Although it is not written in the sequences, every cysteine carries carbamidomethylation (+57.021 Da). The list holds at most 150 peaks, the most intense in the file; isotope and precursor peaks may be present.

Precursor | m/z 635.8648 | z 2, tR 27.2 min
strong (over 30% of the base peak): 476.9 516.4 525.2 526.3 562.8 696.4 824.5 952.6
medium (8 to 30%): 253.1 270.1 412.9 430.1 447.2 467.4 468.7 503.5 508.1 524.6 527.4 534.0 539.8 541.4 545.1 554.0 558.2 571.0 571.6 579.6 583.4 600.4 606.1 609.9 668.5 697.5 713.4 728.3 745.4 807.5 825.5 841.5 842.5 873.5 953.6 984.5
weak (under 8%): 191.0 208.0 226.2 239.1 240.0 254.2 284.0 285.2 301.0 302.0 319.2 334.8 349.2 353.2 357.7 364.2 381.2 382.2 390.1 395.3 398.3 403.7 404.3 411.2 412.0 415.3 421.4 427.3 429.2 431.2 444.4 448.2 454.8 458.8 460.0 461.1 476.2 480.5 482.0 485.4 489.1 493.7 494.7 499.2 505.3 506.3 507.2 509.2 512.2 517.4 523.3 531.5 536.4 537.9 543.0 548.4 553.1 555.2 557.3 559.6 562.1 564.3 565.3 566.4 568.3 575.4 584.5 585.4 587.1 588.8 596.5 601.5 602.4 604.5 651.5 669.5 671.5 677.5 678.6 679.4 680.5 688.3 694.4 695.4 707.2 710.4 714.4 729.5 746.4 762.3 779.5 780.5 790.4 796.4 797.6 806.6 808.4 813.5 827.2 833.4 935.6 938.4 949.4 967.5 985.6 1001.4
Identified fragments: 824.5 -> b7, 476.9 -> b8^2, 696.4 -> b6, 562.8 -> b10^2, 952.6 -> b8, 825.5 -> b7 iso1, 447.2 -> y4, 534.0 -> b9^2, 668.5 -> a6, 253.1 -> b2-NH3, 558.2 -> y5-NH3, 745.4 -> y7, 430.1 -> y4-NH3, 697.5 -> b6 iso1, 270.1 -> b2, 583.4 -> b5, 807.5 -> b7-NH3, 953.6 -> b8 iso1, 579.6 -> y10^2, 412.9 -> b7^2, 984.5 -> y9-NH3, 728.3 -> y7-NH3, 873.5 -> y8, 557.3 -> y5-H2O, 398.3 -> b3, 679.4 -> b6-NH3, 746.4 -> y7 iso1, 448.2 -> y4 iso1, 584.5 -> b5 iso1, 808.4 -> b7-NH3 iso1, 319.2 -> y3, 985.6 -> y9-NH3 iso1, 381.2 -> b3-NH3, 729.5 -> y7-NH3 iso1, 431.2 -> y4-NH3 iso1
Top candidate: LRQKGLQKNGE
Chance of being right: 99%
Modified residues: none | Chemical formula: C53H95N19O17 | Calculated monoisotopic mass: 1269.7153 Da | Error: -0.2 ppm | Matched intensity: 39% | Bonds covered: 10 of 10 | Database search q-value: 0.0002 | From protein: Hexokinase-2 (hxk2, P50521) | Protein positions: 33-43 | Organism: Schizosaccharomyces pombe

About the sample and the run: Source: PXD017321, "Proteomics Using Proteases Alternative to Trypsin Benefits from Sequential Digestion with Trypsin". The biological material was derived from Schizosaccharomyces pombe OY26. Sample conditions: strain: oy26; material: whole cell lysate; extract: in-gel digest with GluC. Protease: Glu-C. Instrument: LTQ Orbitrap Elite; fragmentation: CID. Fragment tolerance: 0.5 m/z.